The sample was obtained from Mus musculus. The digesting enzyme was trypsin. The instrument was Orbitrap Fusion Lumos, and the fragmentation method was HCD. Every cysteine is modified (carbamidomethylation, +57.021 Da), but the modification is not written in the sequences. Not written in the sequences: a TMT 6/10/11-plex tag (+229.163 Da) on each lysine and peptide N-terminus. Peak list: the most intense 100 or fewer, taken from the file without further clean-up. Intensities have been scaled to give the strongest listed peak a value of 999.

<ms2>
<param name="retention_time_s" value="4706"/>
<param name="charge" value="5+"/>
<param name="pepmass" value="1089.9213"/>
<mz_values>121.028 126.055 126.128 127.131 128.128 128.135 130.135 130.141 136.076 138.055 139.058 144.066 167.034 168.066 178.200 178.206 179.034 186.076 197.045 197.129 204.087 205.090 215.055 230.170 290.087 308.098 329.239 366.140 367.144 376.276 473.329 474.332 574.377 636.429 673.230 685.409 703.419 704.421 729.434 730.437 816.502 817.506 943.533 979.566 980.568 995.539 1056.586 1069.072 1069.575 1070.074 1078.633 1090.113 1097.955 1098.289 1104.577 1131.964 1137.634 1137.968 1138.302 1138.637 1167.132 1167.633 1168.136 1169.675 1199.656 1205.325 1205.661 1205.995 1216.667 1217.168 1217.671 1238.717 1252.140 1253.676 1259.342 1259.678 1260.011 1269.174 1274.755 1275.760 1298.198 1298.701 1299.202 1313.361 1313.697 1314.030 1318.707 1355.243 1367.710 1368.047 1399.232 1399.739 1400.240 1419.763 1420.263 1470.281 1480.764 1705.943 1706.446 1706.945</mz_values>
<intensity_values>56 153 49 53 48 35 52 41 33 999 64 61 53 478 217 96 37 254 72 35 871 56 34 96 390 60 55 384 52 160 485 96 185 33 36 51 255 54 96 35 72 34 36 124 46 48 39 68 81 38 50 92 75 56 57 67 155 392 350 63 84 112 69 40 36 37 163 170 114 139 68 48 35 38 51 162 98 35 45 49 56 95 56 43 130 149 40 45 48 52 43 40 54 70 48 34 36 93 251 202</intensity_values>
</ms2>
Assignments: 376.276 [y1+], 473.329 [y2+], 574.377 [y3+], 703.419 [y4+], 816.502 [y5+], 979.566 [y6+], 1078.633 [y7+], 1274.755 [y9+], 329.239 [b1+], 729.434 [b5+], 685.409 [y4-H2O+], 1056.586 [b17-H2O++], 138.055 [ox HexNAc fragment], 144.066 [ox HexNAc fragment], 168.066 [ox HexNAc-2H2O], 186.076 [ox HexNAc-H2O], 204.087 [ox HexNAc], 290.087 [ox NeuGc-H2O], 308.098 [ox NeuGc], 366.140 [ox HexHexNAc], 1137.634 [Y1+++], 1205.325 [Y2+++], 1259.342 [Y3+++], 1313.361 [Y4+++], 1705.943 [Y1++], 197.129 [int. PV], 136.076 [Y immonium], 230.170 [tag ion], 126.128 [tag reporter], 127.131 [tag reporter], 128.128 [tag reporter], 128.135 [tag reporter], 130.135 [tag reporter], 130.141 [tag reporter], 139.058 [ox HexNAc fragment isotope], 205.090 [ox HexNAc isotope], 367.144 [ox HexHexNAc isotope], 474.332 [y2+ isotope], 704.421 [y4+ isotope], 730.437 [b5+ isotope], 817.506 [y5+ isotope], 980.568 [y6+ isotope], 1137.968 [Y1+++ isotope], 1138.302 [Y1+++ 2nd isotope], 1138.637 [Y1+++ 3rd isotope], 1205.661 [Y2+++ isotope], 1205.995 [Y2+++ 2nd isotope], 1259.678 [Y3+++ isotope], 1260.011 [Y3+++ 2nd isotope], 1275.760 [y9+ isotope], 1313.697 [Y4+++ isotope], 1314.030 [Y4+++ 2nd isotope], 1706.446 [Y1++ isotope], 1706.945 [Y1++ 2nd isotope]
What it could be:
1) VVSVDISFRPLN[Glycan:HexNAc4Hex5NeuGc2]ETFPVVYIETPK isolated at M+1, highly likely, 90%
PTMs: an N-glycan of composition HexNAc4Hex5NeuGc2 on N12 | Molecular formula: C229[13C]8H377N37[15N]2O104 | Cleavages seen: 10 of 23 | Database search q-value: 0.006 | Protein's organism: Mus musculus | Order not shown by the fragments: V2-D5, I6-F15, P16-V17